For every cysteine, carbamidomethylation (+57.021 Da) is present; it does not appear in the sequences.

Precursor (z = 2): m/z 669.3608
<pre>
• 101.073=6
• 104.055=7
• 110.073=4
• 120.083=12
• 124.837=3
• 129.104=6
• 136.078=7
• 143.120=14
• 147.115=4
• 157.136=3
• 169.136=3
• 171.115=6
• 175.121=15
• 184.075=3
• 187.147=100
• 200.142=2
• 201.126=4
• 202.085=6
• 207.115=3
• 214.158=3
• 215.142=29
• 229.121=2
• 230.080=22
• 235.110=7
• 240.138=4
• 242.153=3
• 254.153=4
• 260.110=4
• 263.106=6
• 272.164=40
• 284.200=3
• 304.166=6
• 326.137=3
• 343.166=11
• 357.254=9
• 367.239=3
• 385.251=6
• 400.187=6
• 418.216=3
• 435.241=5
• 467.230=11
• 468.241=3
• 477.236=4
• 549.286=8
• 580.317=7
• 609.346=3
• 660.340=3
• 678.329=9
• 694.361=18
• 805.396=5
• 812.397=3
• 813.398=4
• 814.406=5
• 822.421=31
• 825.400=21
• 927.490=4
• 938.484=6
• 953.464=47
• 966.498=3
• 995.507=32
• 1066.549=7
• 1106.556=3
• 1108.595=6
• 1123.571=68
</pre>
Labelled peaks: {"175.121": "y1", "304.166": "y2", "467.230": "y3", "580.317": "y4", "694.361": "y5", "822.421": "y6", "953.464": "y7", "477.236": "y7 2+", "1066.549": "y8", "1123.571": "y9", "215.142": "b2", "272.164": "b3", "385.251": "b4", "805.396": "y6-NH3", "254.153": "b3-H2O", "367.239": "b4-H2O", "187.147": "a2", "357.254": "a4", "143.120": "int. LG-CO", "171.115": "int. LG", "260.110": "int. MQ", "284.200": "int. LGL", "101.073": "immonium Q", "104.055": "immonium M", "136.078": "immonium Y"}
Possible peptides:
- TLGLMQNLYER (prob. 90%)
Error: +19.5 ppm
Matched intensity: 65%
Cleavages seen: 9 of 10
Source protein: DNA topoisomerase (RAK27_06545, A0AAW9JPC2)
Residues: 291-301
Probably mixed in: NDLGLFENPYR [z=2] - b2 230.080, b3 343.166, b4 400.187, y3 435.241, y4 549.286, b6 660.340, y5 678.329, y6 825.400, y7 938.484, y8 995.507, y9 1108.595

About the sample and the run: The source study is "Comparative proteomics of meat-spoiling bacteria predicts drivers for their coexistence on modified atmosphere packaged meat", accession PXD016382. Conditions of this sample: material: bacterial cells; medium: meat simulation medium; time: exponential growth phase. Protease for the digest: trypsin. Instrument and fragmentation method: Q Exactive HF-X, HCD.